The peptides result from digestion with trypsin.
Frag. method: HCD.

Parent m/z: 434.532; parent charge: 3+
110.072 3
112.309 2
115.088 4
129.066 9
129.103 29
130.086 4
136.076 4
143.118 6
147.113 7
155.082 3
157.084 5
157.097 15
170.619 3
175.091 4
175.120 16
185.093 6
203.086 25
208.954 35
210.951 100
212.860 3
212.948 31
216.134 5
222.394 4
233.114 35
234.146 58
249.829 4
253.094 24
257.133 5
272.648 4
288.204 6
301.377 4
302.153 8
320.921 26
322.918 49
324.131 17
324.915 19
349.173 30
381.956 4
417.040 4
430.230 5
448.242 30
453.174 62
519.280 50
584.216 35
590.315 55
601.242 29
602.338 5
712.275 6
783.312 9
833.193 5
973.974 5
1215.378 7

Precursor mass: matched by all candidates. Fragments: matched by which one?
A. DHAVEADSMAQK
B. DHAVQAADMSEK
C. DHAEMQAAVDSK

Choice C, DHAEMQAAVDSK. Matched b and y ions per candidate: 3 for A, 3 for B and 13 for C.

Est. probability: 99%
Matched peaks: 110.07 immonium H, 129.10 y1-H2O, 130.09 y1-NH3, 147.11 y1, 175.09 y3++, 216.13 y2-H2O, 234.15 y2, 253.09 b2, 324.13 b3, 349.17 y3, 430.23 y4-H2O, 448.24 y4, 453.17 b4, 519.28 y5, 584.22 b5, 590.32 y6, 712.28 b6, 783.31 b7